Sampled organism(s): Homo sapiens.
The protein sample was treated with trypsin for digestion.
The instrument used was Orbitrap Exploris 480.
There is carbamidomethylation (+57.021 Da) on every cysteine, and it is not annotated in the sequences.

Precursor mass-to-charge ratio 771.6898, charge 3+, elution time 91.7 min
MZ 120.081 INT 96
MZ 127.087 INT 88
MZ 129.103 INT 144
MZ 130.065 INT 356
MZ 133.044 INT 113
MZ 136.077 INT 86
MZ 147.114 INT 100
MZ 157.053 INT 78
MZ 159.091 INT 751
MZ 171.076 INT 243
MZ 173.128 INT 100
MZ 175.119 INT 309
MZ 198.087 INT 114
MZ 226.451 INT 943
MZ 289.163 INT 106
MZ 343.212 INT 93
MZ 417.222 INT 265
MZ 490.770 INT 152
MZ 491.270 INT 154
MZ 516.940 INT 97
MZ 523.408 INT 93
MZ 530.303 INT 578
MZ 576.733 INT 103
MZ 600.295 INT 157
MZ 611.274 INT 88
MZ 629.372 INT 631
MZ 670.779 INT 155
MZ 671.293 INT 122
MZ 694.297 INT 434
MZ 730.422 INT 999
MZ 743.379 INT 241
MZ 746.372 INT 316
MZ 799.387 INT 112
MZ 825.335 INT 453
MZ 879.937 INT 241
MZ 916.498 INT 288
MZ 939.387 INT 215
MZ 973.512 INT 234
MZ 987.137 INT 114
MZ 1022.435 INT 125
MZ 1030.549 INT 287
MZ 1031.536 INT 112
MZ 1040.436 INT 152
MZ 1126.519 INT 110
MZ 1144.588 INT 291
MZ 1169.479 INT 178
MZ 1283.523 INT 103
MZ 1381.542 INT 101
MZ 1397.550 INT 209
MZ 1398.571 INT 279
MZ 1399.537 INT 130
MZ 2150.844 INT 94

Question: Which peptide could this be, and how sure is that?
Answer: RVYCDMNTENGGWTVIQNR
ID confidence: very high
Also possible: none found

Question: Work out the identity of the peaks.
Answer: 120.081 [b2-NH3(2+)], 133.044 [Imm-C(cam)], 136.077 [Imm-Y], 159.091 [Imm-W], 175.119 [y1], 289.163 [y2], 417.222 [y3], 530.303 [y4], 576.733 [b9-NH3(2+)], 629.372 [y5], 670.779 [b11(2+)], 694.297 [b5], 730.422 [y6], 825.335 [b6], 916.498 [y7], 939.387 [b7], 973.512 [y8], 1022.435 [b8-H2O], 1030.549 [y9], 1040.436 [b8], 1144.588 [y10], 1169.479 [b9], 1283.523 [b10], 1397.550 [b12]

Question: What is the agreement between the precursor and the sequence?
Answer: The m/z calculates to 771.6882, so the error is +2.1 ppm.

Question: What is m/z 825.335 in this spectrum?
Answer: The ion at m/z 825.335 is b6, corresponding to the first 6 residues (RVYCDM), charge 1+.